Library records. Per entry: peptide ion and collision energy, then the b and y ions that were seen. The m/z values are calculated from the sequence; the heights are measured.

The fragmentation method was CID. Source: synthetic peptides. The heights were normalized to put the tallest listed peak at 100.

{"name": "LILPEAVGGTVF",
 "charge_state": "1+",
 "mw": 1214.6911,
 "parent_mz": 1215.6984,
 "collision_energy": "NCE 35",
 "ions": [[480.245, 2, "y5"], [579.314, 5, "y6"], [637.392, 5, "b6"], [650.351, 7, "y7"], [736.460, 39, "b7"], [793.482, 11, "b8"], [850.503, 11, "b9"], [876.446, 88, "y9"], [951.551, 37, "b10"], [989.530, 39, "y10"], [1050.619, 100, "b11"]]}

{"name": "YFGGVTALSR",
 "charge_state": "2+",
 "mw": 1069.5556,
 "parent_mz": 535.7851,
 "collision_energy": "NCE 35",
 "ions": [[262.151, 4, "y2"], [311.139, 21, "b2"], [368.160, 4, "b3"], [375.235, 5, "y3"], [425.182, 4, "b4"], [446.272, 8, "y4"], [454.253, 4, "y9²⁺"], [524.250, 16, "b5"], [547.320, 44, "y5"], [625.298, 3, "b6"], [646.388, 7, "y6"], [696.335, 3, "b7"], [703.410, 9, "y7"], [760.431, 100, "y8"], [809.419, 3, "b8"], [907.500, 4, "y9"]]}

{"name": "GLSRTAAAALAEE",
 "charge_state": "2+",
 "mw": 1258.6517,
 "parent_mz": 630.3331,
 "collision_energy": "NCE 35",
 "ions": [[258.145, 1, "b3"], [277.103, 17, "y2"], [329.188, 2, "b7²⁺"], [348.140, 28, "y3"], [400.225, 5, "b9²⁺"], [414.246, 4, "b4"], [456.767, 25, "b10²⁺"], [461.224, 38, "y4"], [492.285, 45, "b11²⁺"], [501.764, 2, "y10²⁺"], [515.294, 5, "b5"], [532.261, 33, "y5"], [545.280, 6, "y11²⁺"], [556.807, 77, "b12²⁺"], [586.331, 42, "b6"], [601.822, 5, "y12²⁺"], [603.298, 25, "y6"], [657.368, 26, "b7"], [674.336, 9, "y7"], [728.405, 50, "b8"], [745.373, 3, "y8"], [799.442, 80, "b9"], [846.420, 3, "y9"], [912.526, 100, "b10"], [983.563, 86, "b11"], [1002.521, 1, "y10"], [1089.553, 1, "y11"], [1112.606, 10, "b12"]]}

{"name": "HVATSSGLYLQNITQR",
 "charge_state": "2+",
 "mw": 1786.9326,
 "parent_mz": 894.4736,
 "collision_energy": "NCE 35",
 "ions": [[308.172, 2, "b3"], [404.225, 13, "y3"], [409.219, 3, "b4"], [496.251, 3, "b5"], [517.309, 6, "y4"], [583.283, 5, "b6"], [631.352, 21, "y5"], [640.305, 5, "b7"], [646.852, 3, "y11²⁺"], [690.367, 2, "y12²⁺"], [743.388, 1, "b14²⁺"], [753.389, 23, "b8"], [759.411, 28, "y6"], [776.410, 2, "y14²⁺"], [807.418, 1, "b15²⁺"], [825.944, 3, "y15²⁺"], [872.495, 37, "y7"], [916.452, 20, "b9"], [1029.536, 23, "b10"], [1035.558, 49, "y8"], [1148.642, 11, "y9"], [1157.595, 15, "b11"], [1205.664, 29, "y10"], [1271.638, 4, "b12"], [1292.696, 21, "y11"], [1379.728, 26, "y12"], [1384.722, 20, "b13"], [1480.775, 34, "y13"], [1485.770, 5, "b14"], [1551.812, 100, "y14"], [1613.828, 5, "b15"], [1650.881, 4, "y15"]]}

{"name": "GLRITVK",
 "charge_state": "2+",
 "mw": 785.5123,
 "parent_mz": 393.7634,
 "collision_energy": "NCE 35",
 "ions": [[147.113, 25, "y1"], [246.181, 7, "y2"], [271.176, 1, "b5²⁺"], [327.214, 5, "b3"], [347.229, 3, "y3"], [440.298, 3, "b4"], [460.313, 3, "y4"], [541.346, 21, "b5"], [616.414, 3, "y5"], [640.414, 100, "b6"]]}

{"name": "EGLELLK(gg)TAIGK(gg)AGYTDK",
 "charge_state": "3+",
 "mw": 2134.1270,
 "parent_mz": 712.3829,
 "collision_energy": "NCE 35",
 "ions": [[262.140, 5, "y2"], [300.155, 23, "b3"], [363.187, 14, "y3"], [429.198, 8, "b4"], [448.727, 21, "y7²⁺"], [477.238, 75, "y8²⁺"], [499.779, 3, "b8²⁺"], [526.251, 22, "y4"], [533.780, 67, "y9²⁺"], [535.298, 12, "b9²⁺"], [542.282, 28, "b5"], [569.299, 35, "y10²⁺"], [583.272, 55, "y5"], [591.840, 4, "b10²⁺"], [619.822, 52, "y11²⁺"], [620.351, 16, "b11²⁺"], [654.309, 60, "y6"], [655.366, 90, "b6"], [740.891, 67, "y12²⁺"], [741.420, 95, "b12²⁺"], [776.938, 8, "b13²⁺"], [797.433, 100, "y13²⁺"], [805.449, 3, "b14²⁺"], [853.975, 64, "y14²⁺"], [886.981, 4, "b15²⁺"], [896.447, 26, "y7"], [897.504, 25, "b7"], [918.497, 79, "y15²⁺"], [937.505, 14, "b16²⁺"], [953.469, 73, "y8"], [975.039, 8, "y16²⁺"], [995.018, 15, "b17²⁺"], [998.552, 5, "b8"], [1003.549, 8, "y17²⁺"], [1066.553, 18, "y9"], [1069.589, 9, "b9"], [1137.590, 4, "y10"], [1182.673, 5, "b10"], [1238.638, 3, "y11"], [1239.694, 4, "b11"]]}

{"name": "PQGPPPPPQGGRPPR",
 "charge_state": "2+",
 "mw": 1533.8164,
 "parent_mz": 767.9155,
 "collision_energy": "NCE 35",
 "ions": [[226.119, 5, "b2"], [272.172, 3, "y2"], [283.140, 7, "b3"], [369.224, 50, "y3"], [380.193, 8, "b4"], [384.217, 1, "y7²⁺"], [432.744, 3, "y8²⁺"], [477.246, 6, "b5"], [481.270, 8, "y9²⁺"], [525.326, 3, "y4"], [529.796, 17, "y10²⁺"], [574.298, 6, "b6"], [578.323, 17, "y11²⁺"], [582.347, 4, "y5"], [583.807, 4, "b12²⁺"], [626.849, 64, "y12²⁺"], [632.333, 8, "b13²⁺"], [639.369, 12, "y6"], [655.360, 100, "y13²⁺"], [671.351, 6, "b7"], [680.860, 6, "b14²⁺"], [719.389, 23, "y14²⁺"], [864.480, 8, "y8"], [896.462, 7, "b9"], [953.484, 3, "b10"], [961.533, 16, "y9"], [1010.505, 4, "b11"], [1058.585, 28, "y10"], [1155.638, 20, "y11"], [1166.607, 70, "b12"], [1252.691, 5, "y12"], [1263.659, 3, "b13"], [1309.712, 9, "y13"], [1360.712, 5, "b14"]]}

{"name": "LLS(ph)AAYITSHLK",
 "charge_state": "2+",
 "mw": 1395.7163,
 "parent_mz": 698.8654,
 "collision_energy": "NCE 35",
 "ions": [[227.175, 5, "b2"], [260.197, 7, "y2"], [394.174, 7, "b3"], [397.256, 9, "y3"], [431.245, 4, "y7²⁺"], [465.211, 10, "b4"], [466.764, 4, "y8²⁺"], [484.288, 24, "y4"], [502.282, 7, "y9²⁺"], [585.336, 100, "y5"], [625.813, 2, "b11²⁺"], [642.323, 95, "y11²⁺"], [812.395, 2, "b7"], [861.483, 67, "y7"], [913.443, 2, "b8"], [932.520, 31, "y8"], [1003.557, 21, "y9"], [1137.534, 4, "b10"], [1170.555, 12, "y10"], [1250.618, 8, "b11"]]}

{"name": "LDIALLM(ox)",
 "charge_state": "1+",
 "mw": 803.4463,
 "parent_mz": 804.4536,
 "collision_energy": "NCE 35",
 "ions": [[279.137, 11, "y2"], [342.202, 6, "b3"], [392.221, 15, "y3"], [413.239, 21, "b4"], [463.258, 8, "y4"], [526.324, 74, "b5"], [576.343, 10, "y5"], [639.408, 100, "b6"], [691.370, 3, "y6"]]}

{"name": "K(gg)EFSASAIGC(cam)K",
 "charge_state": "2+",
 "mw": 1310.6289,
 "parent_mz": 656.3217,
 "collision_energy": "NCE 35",
 "ions": [[307.143, 3, "y2"], [353.681, 15, "y7²⁺"], [364.165, 31, "y3"], [372.188, 23, "b2"], [477.249, 18, "y4"], [519.256, 22, "b3"], [548.286, 10, "y5"], [606.288, 8, "b4"], [635.318, 25, "y6"], [677.325, 11, "b5"], [706.355, 17, "y7"], [764.357, 5, "b6"], [793.387, 43, "y8"], [835.394, 11, "b7"], [940.456, 100, "y9"], [948.479, 31, "b8"], [1005.500, 4, "b9"], [1069.498, 7, "y10"], [1165.531, 4, "b10"]]}

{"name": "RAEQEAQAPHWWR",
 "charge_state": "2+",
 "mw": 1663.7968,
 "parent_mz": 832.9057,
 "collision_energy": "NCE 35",
 "ions": [[343.167, 5, "b6²⁺"], [357.188, 31, "b3"], [361.198, 14, "y2"], [426.717, 7, "y6²⁺"], [442.715, 7, "b8²⁺"], [485.247, 14, "b4"], [490.746, 2, "y7²⁺"], [526.265, 5, "y8²⁺"], [547.278, 19, "y3"], [559.771, 62, "b10²⁺"], [590.786, 12, "y9²⁺"], [614.289, 62, "b5"], [652.810, 50, "b11²⁺"], [684.336, 5, "y4"], [685.326, 24, "b6"], [719.337, 7, "y11²⁺"], [745.850, 31, "b12²⁺"], [754.855, 19, "y12²⁺"], [781.389, 71, "y5"], [813.385, 40, "b7"], [852.426, 33, "y6"], [884.422, 100, "b8"], [980.485, 14, "y7"], [981.475, 17, "b9"], [1051.522, 100, "y8"], [1118.534, 62, "b10"], [1180.565, 17, "y9"], [1304.613, 19, "b11"], [1308.623, 64, "y10"], [1437.666, 26, "y11"], [1490.692, 48, "b12"], [1508.703, 36, "y12"]]}